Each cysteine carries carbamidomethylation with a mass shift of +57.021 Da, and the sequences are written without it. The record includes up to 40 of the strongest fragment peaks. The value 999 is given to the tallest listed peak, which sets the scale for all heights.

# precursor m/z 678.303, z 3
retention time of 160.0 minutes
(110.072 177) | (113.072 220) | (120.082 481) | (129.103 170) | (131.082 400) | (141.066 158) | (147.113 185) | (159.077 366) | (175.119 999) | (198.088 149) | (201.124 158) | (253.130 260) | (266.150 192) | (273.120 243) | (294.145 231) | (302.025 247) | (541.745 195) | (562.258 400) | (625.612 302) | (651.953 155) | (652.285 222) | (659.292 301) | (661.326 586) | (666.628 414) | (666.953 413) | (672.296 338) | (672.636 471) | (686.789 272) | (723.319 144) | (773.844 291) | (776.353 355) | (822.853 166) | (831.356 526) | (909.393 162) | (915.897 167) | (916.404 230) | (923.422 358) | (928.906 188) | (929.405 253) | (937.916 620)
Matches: unidentified
Neutral mass: 2031.887 Da

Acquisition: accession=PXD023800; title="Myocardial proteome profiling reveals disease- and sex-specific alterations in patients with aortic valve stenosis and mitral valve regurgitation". The origin of the sample is Homo sapiens. Left ventricular myocardial biopsies from patients with aortic valve stenosis, mitral valve regurgitation and healthy donor hearts were profiled by label-free proteomics to find disease- and sex-specific protein changes. Individual samples were measured on an Orbitrap Fusion, and a pooled reference peptide mix from all groups was measured on a Q Exactive HF-X. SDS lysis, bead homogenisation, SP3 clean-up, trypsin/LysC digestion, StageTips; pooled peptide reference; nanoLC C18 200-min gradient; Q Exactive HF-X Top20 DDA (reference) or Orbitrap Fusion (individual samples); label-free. Sample details: run type: pooled QC; method: Q Exactive HF-X, label-free data-dependent acquisition, unfractionated. Proteolysis was carried out with trypsin. The experiment used HCD for fragmentation.